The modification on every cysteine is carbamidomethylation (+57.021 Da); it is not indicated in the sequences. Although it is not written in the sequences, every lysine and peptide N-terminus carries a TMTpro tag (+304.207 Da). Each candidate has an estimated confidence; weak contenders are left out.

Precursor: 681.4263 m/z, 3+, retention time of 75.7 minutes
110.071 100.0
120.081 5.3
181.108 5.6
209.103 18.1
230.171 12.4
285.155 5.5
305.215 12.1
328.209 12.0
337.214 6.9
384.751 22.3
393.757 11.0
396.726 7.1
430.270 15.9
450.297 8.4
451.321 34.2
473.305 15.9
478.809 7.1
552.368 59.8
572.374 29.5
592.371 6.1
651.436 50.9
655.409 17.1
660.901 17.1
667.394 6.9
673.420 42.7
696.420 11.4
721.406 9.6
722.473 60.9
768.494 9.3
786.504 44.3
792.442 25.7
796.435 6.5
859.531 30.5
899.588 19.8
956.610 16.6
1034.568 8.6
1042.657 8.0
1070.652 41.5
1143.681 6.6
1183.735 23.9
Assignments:
y1+ +K	451.321
y2+ +T	552.368
y3+ +V	651.436
y4+ +A	722.473
y5+ +H	859.531
y5++	430.270
y8+ +GNI	1143.681
b2+ +PA	473.305
b3+ +V	572.374
b4+ +T	673.420
b5+ +L	786.504
b6+ +L	899.588
b7+ +G	956.610
b8+ +N	1070.652
b9+ +I	1183.735
b10++ +H	660.901
b11++ +A	696.420
b4-H2O+	655.409
b5-H2O+	768.494
a8+	1042.657
internal-HA-CO	181.108
internal-HA	209.103
internal-LGN	285.155
Imm-H	110.071
tag ion	305.215
Top candidate: PAVTLLGNIHAVTK
Reliability: firm, 99%
Elemental formula: C81[13C]14H162N20[15N]4O24
Precursor error: +1.3 ppm
Intensity explained: 82%
Cleavages seen: 12 of 13
Protein match: 2-hydroxyacyl-CoA lyase 1 (HACL1, Q9UJ83)
Protein positions: 317-330
Organism: Homo sapiens
Neutral mass: 2041.257 Da
Order taken from the database: P1-A2

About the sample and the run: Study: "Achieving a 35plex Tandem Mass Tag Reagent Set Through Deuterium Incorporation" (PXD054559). The sample is from Homo sapiens. Cell lysis in 8 M urea/EPPS, reduction (TCEP), alkylation (iodoacetamide), chloroform-methanol precipitation, Lys-C/trypsin digestion, TMTpro/TMTproD labelling with bridge channel, pooling, Sep-Pak desalting; Orbitrap Exploris 480 / Eclipse LC-MS/MS. Sample details: material: cells. Digestion protease: trypsin. Fragment ions were generated by HCD.